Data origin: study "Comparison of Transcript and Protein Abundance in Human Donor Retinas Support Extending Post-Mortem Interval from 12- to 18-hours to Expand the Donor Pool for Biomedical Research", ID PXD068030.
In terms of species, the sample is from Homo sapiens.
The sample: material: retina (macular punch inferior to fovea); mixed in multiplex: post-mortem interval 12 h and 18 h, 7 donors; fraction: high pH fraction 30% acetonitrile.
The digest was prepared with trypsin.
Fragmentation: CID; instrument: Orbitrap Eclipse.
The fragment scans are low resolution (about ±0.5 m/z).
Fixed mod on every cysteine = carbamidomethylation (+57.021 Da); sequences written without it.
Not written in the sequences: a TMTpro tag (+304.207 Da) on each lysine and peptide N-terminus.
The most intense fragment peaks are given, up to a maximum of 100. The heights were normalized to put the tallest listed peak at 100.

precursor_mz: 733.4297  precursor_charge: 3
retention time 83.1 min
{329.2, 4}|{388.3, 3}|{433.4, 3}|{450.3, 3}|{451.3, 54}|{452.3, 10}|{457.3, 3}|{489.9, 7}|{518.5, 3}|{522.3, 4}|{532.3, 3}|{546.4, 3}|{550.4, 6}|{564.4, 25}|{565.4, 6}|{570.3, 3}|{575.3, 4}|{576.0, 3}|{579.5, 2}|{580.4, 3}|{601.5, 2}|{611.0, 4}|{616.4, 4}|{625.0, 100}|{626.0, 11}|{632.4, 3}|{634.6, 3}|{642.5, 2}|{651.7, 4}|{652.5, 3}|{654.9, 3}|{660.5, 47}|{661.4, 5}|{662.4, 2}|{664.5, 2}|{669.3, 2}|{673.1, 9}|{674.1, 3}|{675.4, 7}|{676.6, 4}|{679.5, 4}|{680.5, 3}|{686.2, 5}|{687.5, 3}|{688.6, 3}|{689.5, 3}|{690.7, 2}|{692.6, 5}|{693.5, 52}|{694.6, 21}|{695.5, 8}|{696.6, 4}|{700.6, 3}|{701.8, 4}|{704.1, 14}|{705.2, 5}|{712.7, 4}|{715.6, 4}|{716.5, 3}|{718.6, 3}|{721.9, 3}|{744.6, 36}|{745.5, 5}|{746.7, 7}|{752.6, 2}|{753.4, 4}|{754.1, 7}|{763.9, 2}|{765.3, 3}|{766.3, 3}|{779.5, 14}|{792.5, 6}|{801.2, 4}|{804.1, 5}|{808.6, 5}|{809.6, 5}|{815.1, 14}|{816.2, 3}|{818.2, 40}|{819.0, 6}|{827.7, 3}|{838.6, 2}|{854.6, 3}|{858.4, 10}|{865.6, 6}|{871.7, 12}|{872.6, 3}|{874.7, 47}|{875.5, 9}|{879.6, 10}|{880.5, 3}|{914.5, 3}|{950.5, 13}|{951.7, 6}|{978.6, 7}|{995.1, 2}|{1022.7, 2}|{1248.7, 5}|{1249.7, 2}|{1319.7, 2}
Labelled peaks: 625.0 = b10^2, 451.3 = y1, 693.5 = y3, 874.7 = b15^2, 660.5 = b11^2, 818.2 = b14^2, 744.6 = b13-H2O^2, 564.4 = y2, 694.6 = y3 13C, 704.1 = b12^2, 950.5 = y6 or a7, 452.3 = y1 13C, 879.6 = y5, 978.6 = b7, 792.5 = y4, 565.4 = y2 13C, 1248.7 = b10, 679.5 = b4, 880.5 = y5 13C, 532.3 = b3, 546.4 = y2-H2O, 1319.7 = b11, 1249.7 = b10 13C
Shortlist:
* GAVFEGLGNVASVELK, 99%
Molecular formula: C87[13C]14H166N20[15N]4O29
Theoretical neutral mass: 2197.2604 Da
Explained intensity: 60%
Organism: Homo sapiens
Observed mass: 2197.267 Da